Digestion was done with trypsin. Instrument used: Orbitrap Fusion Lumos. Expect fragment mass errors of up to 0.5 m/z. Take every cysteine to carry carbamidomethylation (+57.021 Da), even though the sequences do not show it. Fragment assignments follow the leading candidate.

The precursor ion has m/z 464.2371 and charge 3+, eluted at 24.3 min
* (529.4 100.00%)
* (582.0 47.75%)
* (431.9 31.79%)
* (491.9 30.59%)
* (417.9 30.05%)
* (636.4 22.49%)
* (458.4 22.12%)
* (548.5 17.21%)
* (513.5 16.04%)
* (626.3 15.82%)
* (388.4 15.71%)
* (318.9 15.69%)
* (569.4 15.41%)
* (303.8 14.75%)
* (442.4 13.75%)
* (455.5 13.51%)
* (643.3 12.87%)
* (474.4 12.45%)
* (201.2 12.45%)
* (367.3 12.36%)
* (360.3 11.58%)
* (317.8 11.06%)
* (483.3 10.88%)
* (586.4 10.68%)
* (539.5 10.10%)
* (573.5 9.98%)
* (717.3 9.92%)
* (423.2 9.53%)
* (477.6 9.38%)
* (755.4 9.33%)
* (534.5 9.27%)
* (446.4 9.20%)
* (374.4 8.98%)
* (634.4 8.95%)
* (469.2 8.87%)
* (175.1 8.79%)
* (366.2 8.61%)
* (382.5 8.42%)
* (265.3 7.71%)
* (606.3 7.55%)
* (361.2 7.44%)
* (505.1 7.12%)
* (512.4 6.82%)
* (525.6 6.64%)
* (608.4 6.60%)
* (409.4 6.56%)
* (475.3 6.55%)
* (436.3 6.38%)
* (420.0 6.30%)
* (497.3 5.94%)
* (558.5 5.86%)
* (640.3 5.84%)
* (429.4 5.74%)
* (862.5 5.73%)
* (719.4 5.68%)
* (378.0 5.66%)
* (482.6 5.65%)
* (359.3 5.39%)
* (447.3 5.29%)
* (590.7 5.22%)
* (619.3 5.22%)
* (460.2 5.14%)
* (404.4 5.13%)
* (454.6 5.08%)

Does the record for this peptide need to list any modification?
No modification to report.

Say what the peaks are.
y1 = 175.1, a2 = 201.2, y4(2+) = 265.3, b5(2+) = 318.9, b3 = 366.2, b6(2+) = 367.3, y9(3+) = 388.4, b7(2+) = 431.9, parent-H2O(3+) = 458.4, y8(2+) = 513.5, y4 = 529.4, y9(2+) = 582.0, b5-NH3 = 619.3, b5 = 636.4, y5-H2O = 640.3, y6 = 755.4, b7 = 862.5

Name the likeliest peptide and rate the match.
{"DLHRNPEPAWR": 0.99}

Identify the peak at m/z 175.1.
m/z: 175.1 | Ion: y1 | Description: the last residue (R), charge 1+